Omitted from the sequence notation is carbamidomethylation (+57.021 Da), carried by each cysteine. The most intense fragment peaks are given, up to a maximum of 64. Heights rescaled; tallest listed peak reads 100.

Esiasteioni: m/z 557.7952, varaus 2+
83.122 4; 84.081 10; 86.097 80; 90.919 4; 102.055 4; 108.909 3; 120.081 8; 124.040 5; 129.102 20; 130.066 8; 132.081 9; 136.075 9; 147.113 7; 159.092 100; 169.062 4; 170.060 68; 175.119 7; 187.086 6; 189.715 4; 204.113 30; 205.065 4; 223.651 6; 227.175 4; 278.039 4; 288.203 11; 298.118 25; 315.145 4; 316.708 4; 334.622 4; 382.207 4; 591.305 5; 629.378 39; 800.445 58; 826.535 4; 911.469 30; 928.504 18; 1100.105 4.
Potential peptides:
- WQGNPLMLR 0.99
PTMs: none
Calculated monoisotopic mass: 1113.5753 Da
Mass error: +0.5 ppm
Backbone bonds with an ion: 5 of 8
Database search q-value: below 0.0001
From protein: Putative FeS cluster assembly protein sufD (sufD, A0A060HQN8)
Organism: Nitrososphaera viennensis
Precursor neutral mass: 1113.576 Da
Order not shown by the fragments: G3-N4, P5-M7
Fragment assignments:
83.122 4 = ?; 84.081 10 = ?; 86.097 80 = imm. L/I; 90.919 4 = ?; 102.055 4 = ?; 108.909 3 = ?; 120.081 8 = ?; 124.040 5 = ?; 129.102 20 = ?; 130.066 8 = ?; 132.081 9 = ?; 136.075 9 = ?; 147.113 7 = ?; 159.092 100 = imm. W; 169.062 4 = ?; 170.060 68 = ?; 175.119 7 = y1; 187.086 6 = ?; 189.715 4 = ?; 204.113 30 = ?; 205.065 4 = ?; 223.651 6 = ?; 227.175 4 = ?; 278.039 4 = ?; 288.203 11 = y2; 298.118 25 = b2-NH3; 315.145 4 = b2; 316.708 4 = ?; 334.622 4 = ?; 382.207 4 = int GNPL; 591.305 5 = ?; 629.378 39 = y5; 800.445 58 = y7; 826.535 4 = ?; 911.469 30 = y8-NH3; 928.504 18 = y8; 1100.105 4 = ?.

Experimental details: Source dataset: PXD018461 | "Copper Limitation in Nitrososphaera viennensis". The material is from Nitrososphaera viennensis EN76. Conditions of this sample: strain: EN76; material: cells; treatment: copper limitation (TETA chelator); time: 13 days; extract: TRIzol protein extract. For digestion, trypsin was used. Data acquired on Q Exactive Plus. Fragments with a clear isotope pattern were recalculated as singly charged ions.